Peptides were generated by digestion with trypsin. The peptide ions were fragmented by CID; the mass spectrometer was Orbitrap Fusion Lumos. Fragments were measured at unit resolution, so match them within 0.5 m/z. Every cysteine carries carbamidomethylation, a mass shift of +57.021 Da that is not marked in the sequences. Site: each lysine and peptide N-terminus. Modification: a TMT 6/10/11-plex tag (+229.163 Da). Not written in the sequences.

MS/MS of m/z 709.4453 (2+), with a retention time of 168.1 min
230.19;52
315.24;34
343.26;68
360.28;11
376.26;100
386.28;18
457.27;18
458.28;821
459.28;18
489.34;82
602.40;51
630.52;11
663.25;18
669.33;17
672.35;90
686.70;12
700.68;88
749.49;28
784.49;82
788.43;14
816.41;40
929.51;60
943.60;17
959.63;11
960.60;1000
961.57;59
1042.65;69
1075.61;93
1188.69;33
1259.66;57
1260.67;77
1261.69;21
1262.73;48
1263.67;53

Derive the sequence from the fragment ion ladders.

The precursor has m/z 709.4453 and charge 2+, which gives a neutral mass of 1416.876 Da.

y ladder (C-terminus first), start = water + proton (19.018):
y1 376.26: +357.24 = K(+229.16)
y2 489.34: +113.08 = L/I
y3 602.40: +113.06 = L/I
y4 749.49: +147.09 = F
y6 960.60: +211.11 = perhaps N + P (order unknown)
y7 1075.61: +115.01 = D
The last y ion falls 342.27 short of MH+, which corresponds to L/I with the terminal +229.16

The b-ion series, read from the N-terminus, with a start of 1.007 (one proton):
b1 343.26: +342.25 = L/I with the terminal +229.16
b2 458.28: +115.02 = D
b4 669.33: +211.05 = perhaps N + P (order unknown)
b5 816.41: +147.08 = F
b6 929.51: +113.10 = L/I
b7 1042.65: +113.14 = L/I
Delta mass, final b ion to full peptide (MH+ minus water): 357.22 = K(+229.16)

These singly charged ions give only part of the sequence: LD{211.05}FLLK. Mass does not tell L from I, so L stands for either.

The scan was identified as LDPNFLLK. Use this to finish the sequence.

211.05: PN, 211.096 by calculation
Peptide mass: 1416.875 Da (calculated).

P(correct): 0.99
Peak identities: 315.24 a1; 343.26 b1; 376.26 y1; 458.28 b2; 459.28 b2 isotope; 489.34 y2; 602.40 y3; 669.33 b4; 700.68 p-H2O^2+; 749.49 y4; 816.41 b5; 929.51 b6; 943.60 y6-NH3; 960.60 y6; 961.57 y6 isotope; 1042.65 b7; 1075.61 y7